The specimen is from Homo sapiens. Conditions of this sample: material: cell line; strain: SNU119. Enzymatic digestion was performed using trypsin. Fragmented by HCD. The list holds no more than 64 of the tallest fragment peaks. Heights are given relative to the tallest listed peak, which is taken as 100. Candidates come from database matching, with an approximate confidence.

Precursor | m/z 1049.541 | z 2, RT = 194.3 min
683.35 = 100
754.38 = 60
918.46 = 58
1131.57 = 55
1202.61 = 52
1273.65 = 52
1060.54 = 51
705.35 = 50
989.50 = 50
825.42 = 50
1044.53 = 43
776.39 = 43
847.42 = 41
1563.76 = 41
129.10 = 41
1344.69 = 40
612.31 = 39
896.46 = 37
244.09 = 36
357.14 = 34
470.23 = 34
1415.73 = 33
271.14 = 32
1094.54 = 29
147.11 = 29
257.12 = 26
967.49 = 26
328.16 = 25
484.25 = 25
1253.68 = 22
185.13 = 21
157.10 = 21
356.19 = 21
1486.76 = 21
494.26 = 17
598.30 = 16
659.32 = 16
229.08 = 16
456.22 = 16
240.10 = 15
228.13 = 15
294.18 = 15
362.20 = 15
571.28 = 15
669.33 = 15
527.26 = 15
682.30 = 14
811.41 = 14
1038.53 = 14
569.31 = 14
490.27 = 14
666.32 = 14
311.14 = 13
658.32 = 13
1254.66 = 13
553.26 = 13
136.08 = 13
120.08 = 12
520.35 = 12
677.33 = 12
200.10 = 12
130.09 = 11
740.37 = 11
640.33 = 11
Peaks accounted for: y1 147.11; y4 362.20; y7 705.35; y8 776.39; y9 847.42; y10 918.46; y11 989.50; y12 1060.54; y13 1131.57; y14 1202.61; y15 1273.65; y16 1344.69; y17 1415.73; y18 1486.76; b1 157.10; b2 228.13; b3 356.19; b4 484.25; b5 612.31; b6 683.35; b7 754.38; b8 825.42; b9 896.46; b10 967.49; b11 1038.53; y1-NH3 130.09; b6-NH3 666.32; a1 129.10; internal-AQ 200.10; internal-QQ 257.12; internal-QAA 271.14; internal-AQQ 328.16; internal-AQQQ 456.22
Peptide call: (+43.01)-LAQQQAAAAAAAAAAASQQGSAK
How sure: near certain, 99%
Formula: C85H144N30O32 | Explained intensity: 67% | Bond coverage: 18 of 22 | From protein: F-box-like/WD repeat-containing protein TBL1XR1 (TBL1XR1, Q9BZK7) | Position in protein: 103-125 | Observed mass: 2097.067 Da